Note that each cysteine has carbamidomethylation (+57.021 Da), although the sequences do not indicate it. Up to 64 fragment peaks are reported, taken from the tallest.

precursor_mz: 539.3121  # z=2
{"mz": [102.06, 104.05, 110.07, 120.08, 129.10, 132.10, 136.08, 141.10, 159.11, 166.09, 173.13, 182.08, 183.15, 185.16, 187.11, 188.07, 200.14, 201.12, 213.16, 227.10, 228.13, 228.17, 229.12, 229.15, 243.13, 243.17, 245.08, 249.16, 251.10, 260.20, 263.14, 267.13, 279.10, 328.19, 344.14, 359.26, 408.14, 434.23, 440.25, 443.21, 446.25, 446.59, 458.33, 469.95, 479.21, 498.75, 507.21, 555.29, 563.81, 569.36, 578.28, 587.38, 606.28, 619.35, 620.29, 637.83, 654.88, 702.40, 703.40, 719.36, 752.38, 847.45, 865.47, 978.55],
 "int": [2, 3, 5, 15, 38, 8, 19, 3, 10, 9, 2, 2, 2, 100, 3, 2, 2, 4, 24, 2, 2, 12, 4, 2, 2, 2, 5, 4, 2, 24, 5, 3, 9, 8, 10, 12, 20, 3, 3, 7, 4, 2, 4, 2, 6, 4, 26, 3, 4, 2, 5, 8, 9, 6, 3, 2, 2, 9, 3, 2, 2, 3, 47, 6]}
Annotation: 102.06 (Imm-E), 132.10 (y1+), 136.08 (Imm-Y), 185.16 (a2+), 201.12 (internal-EV-CO), 213.16 (b2+), 228.17 (internal-VK), 229.12 (internal-EV), 243.17 (y2-NH3+), 245.08 (internal-DE), 251.10 (internal-YD-CO), 260.20 (y2+), 279.10 (internal-YD), 344.14 (internal-DEV), 359.26 (y3+), 408.14 (internal-YDE), 443.21 (internal-DEVV), 458.33 (y4+), 507.21 (internal-YDEV), 569.36 (y5-H2O+), 587.38 (y5+), 620.29 (b5+), 702.40 (y6+), 719.36 (b6+), 847.45 (y7-H2O+), 865.47 (y7+), 978.55 (y8+)
Plausible peptides:
- VIYDEVVKL, 99%
Theoretical neutral mass: 1076.6118 Da
Mass error: -2.0 ppm
Share of listed intensity explained: 67%
Protein match: Tricarboxylate transport protein, mitochondrial (SLC25A1, P53007)
Residues: 295-303
Species: Homo sapiens
Precursor neutral mass: 1076.610 Da
Order not shown by the fragments: none

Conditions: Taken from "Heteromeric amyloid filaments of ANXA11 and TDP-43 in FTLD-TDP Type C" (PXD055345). The material is from Homo sapiens. Sample conditions: material: prefrontal cortex, sarkosyl-insoluble filament extract; clinical group: FTLD-TDP type C; extract: sarkosyl-insoluble, chymotrypsin digest; fraction: 3. The proteins had been digested by chymotrypsin. Fragment spectra were generated by HCD and measured on Q Exactive Plus.